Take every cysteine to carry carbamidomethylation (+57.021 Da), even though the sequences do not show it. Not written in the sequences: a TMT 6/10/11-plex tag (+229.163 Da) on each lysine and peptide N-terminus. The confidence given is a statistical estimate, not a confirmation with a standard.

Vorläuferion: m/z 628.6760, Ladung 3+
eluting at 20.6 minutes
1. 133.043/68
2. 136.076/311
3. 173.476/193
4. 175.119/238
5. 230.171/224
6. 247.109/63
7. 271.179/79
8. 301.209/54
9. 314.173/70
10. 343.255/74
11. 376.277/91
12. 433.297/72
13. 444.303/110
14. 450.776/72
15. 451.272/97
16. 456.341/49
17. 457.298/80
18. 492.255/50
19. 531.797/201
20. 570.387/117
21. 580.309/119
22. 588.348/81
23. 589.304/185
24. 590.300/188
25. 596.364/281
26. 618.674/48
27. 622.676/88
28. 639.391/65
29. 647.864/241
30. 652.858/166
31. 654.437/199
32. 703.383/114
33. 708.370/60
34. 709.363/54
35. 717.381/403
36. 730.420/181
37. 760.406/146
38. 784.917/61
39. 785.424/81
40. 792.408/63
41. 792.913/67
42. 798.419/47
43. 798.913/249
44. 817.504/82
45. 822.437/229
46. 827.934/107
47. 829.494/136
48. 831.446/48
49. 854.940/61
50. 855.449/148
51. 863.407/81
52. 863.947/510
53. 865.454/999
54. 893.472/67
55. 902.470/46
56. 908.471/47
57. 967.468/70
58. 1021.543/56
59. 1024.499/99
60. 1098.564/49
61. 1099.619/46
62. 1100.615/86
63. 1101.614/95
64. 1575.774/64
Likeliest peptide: ASSDKDLEEYIR
Match probability: 99%
PTMs: only the fixed ones; Calculated monoisotopic mass: 1883.0042 Da; Mass error: +1.0 ppm; Intensity explained: 37%; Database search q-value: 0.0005; From protein: Fatty acid photodecarboxylase, chloroplastic (FAP, A8JHB7); Species: Chlamydomonas reinhardtii
Ions assigned: b(9)^2+ = 717.381 | imm(Y) = 136.076 | b(10)^2+ = 798.913 | y(8)^2+ = 647.864 | y(1) = 175.119 | y(6) = 822.437 | tag ion = 230.171 | b(6)^2+ = 531.797 | b(4) = 590.300 | b(8)^2+ = 652.858 | b(11)^2+ = 855.449 | y(4) = 580.309 | y(3) = 451.272 | parent-18^3+ = 622.676 | y(2)-17 = 271.179 | y(11)^2+ isotope = 792.913 | y(11)^2+ = 792.408 | b(9)-18^2+ = 708.370 | b(1) = 301.209

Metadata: The biological source of the sample is Chlamydomonas reinhardtii. The protein sample was treated with trypsin for digestion. MS2 spectra: HCD, acquired on Orbitrap Fusion.